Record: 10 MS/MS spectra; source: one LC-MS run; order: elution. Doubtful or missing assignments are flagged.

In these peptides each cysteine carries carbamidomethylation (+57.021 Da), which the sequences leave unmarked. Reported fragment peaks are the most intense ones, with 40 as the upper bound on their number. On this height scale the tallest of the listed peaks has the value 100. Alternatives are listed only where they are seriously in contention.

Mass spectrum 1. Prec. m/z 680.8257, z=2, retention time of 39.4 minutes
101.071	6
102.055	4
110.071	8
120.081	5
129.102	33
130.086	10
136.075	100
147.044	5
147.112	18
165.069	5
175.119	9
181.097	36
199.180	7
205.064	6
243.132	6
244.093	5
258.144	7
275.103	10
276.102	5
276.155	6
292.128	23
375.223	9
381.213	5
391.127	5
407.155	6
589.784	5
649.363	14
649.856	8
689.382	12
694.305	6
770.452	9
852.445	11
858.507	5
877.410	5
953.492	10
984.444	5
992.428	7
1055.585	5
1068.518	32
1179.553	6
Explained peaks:
y1 +K	147.112
y2 +E	276.155
y3 +V	375.223
y6 +SNI	689.382
y7 +Y	852.445
y8 +T	953.492
y9 +D	1068.518
b2 +YQ	292.128
b3 +D	407.155
y1-18	129.102
y1-17	130.086
y2-18	258.144
y10-17	1179.553
y10-18(2+)	589.784
b2-17	275.103
int QD	244.093
imm(Q)	101.071
imm(E)	102.055
imm(Y)	136.075
Top hit: YQDTYSNIVEK picked at isotope +1
Estimated probability: 99%

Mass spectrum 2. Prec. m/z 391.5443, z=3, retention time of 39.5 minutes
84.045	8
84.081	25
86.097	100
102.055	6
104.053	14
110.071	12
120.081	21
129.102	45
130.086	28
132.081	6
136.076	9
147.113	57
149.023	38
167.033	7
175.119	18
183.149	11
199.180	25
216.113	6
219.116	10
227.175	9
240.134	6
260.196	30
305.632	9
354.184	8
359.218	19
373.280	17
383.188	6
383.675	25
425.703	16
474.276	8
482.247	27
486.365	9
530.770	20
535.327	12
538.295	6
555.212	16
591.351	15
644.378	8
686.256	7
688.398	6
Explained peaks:
y1 +K	147.113
y2 +L	260.196
y3 +I	373.280
y4 +L	486.365
b5	555.212
b6 +M	686.256
y1-18	129.102
y1-17	130.086
imm(K-17)	84.081
imm(L/I)	86.097
imm(M)	104.053
imm(H)	110.071
Top hit: SNHTDMLILK picked at isotope +1
Estimated probability: 99%

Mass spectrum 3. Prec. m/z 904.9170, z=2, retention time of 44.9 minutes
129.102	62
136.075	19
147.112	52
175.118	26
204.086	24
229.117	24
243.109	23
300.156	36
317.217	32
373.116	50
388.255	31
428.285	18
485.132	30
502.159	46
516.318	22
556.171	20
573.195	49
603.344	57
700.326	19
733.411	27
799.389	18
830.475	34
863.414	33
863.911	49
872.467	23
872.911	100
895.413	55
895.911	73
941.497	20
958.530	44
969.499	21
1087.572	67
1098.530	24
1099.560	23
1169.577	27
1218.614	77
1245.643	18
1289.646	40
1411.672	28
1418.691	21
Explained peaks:
y1 +K	147.112
y3 +GI	317.217
y4 +A	388.255
y5 +Q	516.318
y6 +S	603.344
y8 +NL	830.475
y9 +Q	958.530
y10 +E	1087.572
y11 +M	1218.614
y12 +A	1289.646
y13 +E	1418.691
b2 +QN	243.109
y1-18	129.102
y9-17	941.497
b3-17	373.116
b4-17	502.159
b5-17	573.195
prec-18(2+)	895.413
prec-17(2+)	895.911
Top hit: QNM(ox)EAMEQNLSQAGIK picked at isotope +1
Estimated probability: 85%
Could also be: Q(deam)NM(ox)EAMEQNLSQAGIK, probability 10%
Either deamidation, or the instrument picked a heavier isotope.

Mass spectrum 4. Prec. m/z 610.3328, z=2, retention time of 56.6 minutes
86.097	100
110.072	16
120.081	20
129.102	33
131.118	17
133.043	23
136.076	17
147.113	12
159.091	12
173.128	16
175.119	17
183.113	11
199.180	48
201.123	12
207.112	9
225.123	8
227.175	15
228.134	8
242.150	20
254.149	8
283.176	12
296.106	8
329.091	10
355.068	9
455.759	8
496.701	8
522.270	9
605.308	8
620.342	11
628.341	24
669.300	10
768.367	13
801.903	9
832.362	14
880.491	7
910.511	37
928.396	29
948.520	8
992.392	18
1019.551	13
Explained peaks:
y1 +K	147.113
y5	620.342
y8 +TNI	948.520
y9 +A	1019.551
b2 +VT	201.123
y1-18	129.102
b2-18	183.113
b3-18	254.149
a2	173.128
imm(L/I)	86.097
imm(C(cam))	133.043
Top hit: VTATNISCILK
Estimated probability: 75%

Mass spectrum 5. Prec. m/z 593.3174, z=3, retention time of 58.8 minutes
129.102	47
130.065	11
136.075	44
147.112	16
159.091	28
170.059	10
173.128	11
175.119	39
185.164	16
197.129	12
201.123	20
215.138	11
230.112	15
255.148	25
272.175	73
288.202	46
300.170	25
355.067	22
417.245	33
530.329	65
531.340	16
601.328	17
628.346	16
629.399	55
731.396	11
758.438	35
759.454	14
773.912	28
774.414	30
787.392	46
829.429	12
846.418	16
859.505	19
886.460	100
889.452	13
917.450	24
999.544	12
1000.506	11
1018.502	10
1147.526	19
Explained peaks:
y1 +R	175.119
y2 +L	288.202
y3 +E	417.245
y4 +I	530.329
y5 +V	629.399
y6 +E	758.438
y7 +T	859.505
y13(2+)	773.912
b2 +TQ	230.112
b7	846.418
b8 +A	917.450
b9 +T	1018.502
b10 +E	1147.526
y9-18	999.544
y14-17(2+)	829.429
a8	889.452
y13(2+) isotope	774.414
Top hit: TQERPFSATEVIELR picked at isotope +2
Estimated probability: 99%

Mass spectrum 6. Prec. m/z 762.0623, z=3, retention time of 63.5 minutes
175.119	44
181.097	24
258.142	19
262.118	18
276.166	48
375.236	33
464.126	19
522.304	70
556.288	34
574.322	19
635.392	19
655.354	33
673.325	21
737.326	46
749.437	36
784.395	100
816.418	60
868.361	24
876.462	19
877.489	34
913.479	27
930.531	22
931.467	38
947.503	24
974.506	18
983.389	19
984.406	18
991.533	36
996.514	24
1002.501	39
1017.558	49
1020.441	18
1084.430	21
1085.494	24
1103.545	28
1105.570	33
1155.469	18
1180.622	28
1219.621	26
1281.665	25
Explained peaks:
y5	574.322
y8 +DLK	930.531
y9 +S	1017.558
y10 +Y	1180.622
y11 +T	1281.665
b5	556.288
b6 +V	655.354
b7 +E	784.395
b8 +F	931.467
b9 +A	1002.501
b10 +T	1103.545
y2-18	258.142
a9	974.506
Top hit: RNEGVVEFATYSDLKNAIEK picked at isotope +1
Estimated probability: 90%

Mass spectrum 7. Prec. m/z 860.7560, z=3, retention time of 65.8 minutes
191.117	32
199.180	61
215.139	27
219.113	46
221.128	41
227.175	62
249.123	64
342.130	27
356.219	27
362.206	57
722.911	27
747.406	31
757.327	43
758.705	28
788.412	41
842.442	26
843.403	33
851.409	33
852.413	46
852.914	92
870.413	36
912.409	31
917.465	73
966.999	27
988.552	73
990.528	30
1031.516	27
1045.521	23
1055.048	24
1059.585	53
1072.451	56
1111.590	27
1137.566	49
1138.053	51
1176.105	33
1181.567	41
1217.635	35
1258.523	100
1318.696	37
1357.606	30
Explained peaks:
y6	747.406
y9 +GAL	988.552
y10 +A	1059.585
y12 +SA	1217.635
y13 +T	1318.696
y16(2+) +TGV	788.412
y18(2+) +EE	917.465
y19(2+) +V	966.999
y20(2+) +E	1031.516
y22(2+) +PD	1137.566
y22(3+)	758.705
b2 +FA	219.113
a2	191.117
int PDE	342.130
Top hit: FASPDEVEETGVTSAAGALSEEKVR picked at isotope +1
Estimated probability: 90%

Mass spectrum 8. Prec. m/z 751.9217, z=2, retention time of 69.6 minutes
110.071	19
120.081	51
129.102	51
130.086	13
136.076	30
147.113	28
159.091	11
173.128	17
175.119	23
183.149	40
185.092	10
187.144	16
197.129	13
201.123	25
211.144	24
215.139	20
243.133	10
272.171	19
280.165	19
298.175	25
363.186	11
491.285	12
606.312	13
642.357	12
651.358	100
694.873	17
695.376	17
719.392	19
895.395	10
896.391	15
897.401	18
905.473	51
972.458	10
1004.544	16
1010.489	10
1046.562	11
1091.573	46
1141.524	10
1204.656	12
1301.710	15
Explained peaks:
y1 +K	147.113
y3 +SE	363.186
y4 +K	491.285
y5 +D	606.312
y6 +L	719.392
y7 +W	905.473
y8 +V	1004.544
y9 +S	1091.573
y10 +L	1204.656
y11 +P	1301.710
y11(2+)	651.358
y12(2+) +S	694.873
b2 +LS	201.123
b3 +P	298.175
y1-18	129.102
y1-17	130.086
y11-18(2+)	642.357
b3-18	280.165
a2	173.128
int PL-28	183.149
int SP	185.092
int PL	211.144
imm(W)	159.091
y12(2+) isotope	695.376
Top hit: LSPLSVWLDKSEK picked at isotope +1
Estimated probability: 99%

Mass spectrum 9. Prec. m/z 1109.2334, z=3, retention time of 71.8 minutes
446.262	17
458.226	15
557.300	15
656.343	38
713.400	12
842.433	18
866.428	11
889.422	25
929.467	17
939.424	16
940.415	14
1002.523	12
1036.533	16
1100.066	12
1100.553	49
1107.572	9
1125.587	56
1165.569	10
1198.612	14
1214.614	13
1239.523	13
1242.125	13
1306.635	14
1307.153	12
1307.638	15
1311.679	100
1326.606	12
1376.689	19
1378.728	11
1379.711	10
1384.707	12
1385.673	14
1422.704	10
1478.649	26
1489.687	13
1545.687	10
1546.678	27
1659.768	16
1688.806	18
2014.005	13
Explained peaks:
y4	446.262
y11	1214.614
y12 +P	1311.679
y12(2+)	656.343
y20(2+)	1100.553
y22(2+) +PV	1198.612
y23(2+) +S	1242.125
y24(2+) +E	1306.635
y26(2+) +GV	1384.707
b5	557.300
b7 +GV	713.400
b8 +E	842.433
b9 +S	929.467
b11 +PV	1125.587
b14 +PGV	1378.728
b19	2014.005
y13-17	1422.704
b11-18	1107.572
Top hit: VKNSQGVESPVPGVCFSLQPPDKEALDAVEK picked at isotope +1
Estimated probability: 90%

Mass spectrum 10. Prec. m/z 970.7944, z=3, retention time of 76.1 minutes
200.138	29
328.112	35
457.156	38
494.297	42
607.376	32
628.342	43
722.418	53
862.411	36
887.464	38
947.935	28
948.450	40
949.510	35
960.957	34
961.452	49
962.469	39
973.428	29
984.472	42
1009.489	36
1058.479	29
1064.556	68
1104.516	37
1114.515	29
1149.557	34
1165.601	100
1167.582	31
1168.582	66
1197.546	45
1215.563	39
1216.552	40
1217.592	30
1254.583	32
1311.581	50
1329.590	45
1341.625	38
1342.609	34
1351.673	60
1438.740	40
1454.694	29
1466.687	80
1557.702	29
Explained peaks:
y4	494.297
y5 +I	607.376
y6 +D	722.418
y9 +DNL	1064.556
y10 +T	1165.601
y12 +GE	1351.673
y13 +D	1466.687
y21(2+)	1217.592
b8	973.428
b10 +LE	1215.563
b11 +N	1329.590
b13 +ID	1557.702
b3-18	328.112
b4-18	457.156
b10-18	1197.546
b11-18	1311.581
prec(2+)	1454.694
Top hit: ESEEVNERLENIDGETDNLDITFVK picked at isotope +2
Estimated probability: 90%

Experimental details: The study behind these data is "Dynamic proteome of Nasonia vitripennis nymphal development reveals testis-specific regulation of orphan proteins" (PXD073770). The sample material stems from Nasonia vitripennis. Enzyme used for proteolysis: trypsin. Data were collected on Q Exactive HF.